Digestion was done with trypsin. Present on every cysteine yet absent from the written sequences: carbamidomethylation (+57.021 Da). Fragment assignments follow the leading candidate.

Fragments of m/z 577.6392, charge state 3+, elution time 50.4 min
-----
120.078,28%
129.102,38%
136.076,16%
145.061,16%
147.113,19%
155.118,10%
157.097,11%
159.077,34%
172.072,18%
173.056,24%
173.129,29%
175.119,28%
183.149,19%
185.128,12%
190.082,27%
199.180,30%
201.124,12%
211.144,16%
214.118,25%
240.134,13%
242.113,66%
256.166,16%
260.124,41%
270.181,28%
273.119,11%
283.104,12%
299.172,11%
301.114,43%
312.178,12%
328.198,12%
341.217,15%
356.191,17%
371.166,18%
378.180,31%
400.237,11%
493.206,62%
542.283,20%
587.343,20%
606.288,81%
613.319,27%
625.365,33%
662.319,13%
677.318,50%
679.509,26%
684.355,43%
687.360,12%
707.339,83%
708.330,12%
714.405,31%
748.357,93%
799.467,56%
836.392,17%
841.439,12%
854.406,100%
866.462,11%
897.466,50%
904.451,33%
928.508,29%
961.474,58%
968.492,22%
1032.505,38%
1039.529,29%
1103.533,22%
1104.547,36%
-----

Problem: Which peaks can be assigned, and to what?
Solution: b2 (159.077) | y1 (175.119) | GGV internal (214.118) | b3-H2O (242.113) | VGV internal (256.166) | b3 (260.124) | GVI internal (270.181) | GVAA internal (299.172) | y2 (312.178) | GVIA internal (341.217) | y4-CH4SO (542.283) | y4 (606.288) | y5-CH4SO (613.319) | y5 (677.318) | y6-CH4SO (684.355) | y6 (748.357) | y9-CH4SO (897.466) | y8 (904.451) | y9 (961.474) | y10 (1032.505) | y11 (1103.533)

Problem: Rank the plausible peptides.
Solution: {"TGTVGVIAAGGVAAFM(+15.99)HR": 0.99}

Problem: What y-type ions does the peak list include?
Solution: y1, y2, y4, y5, y6, y8, y9, y10 and y11.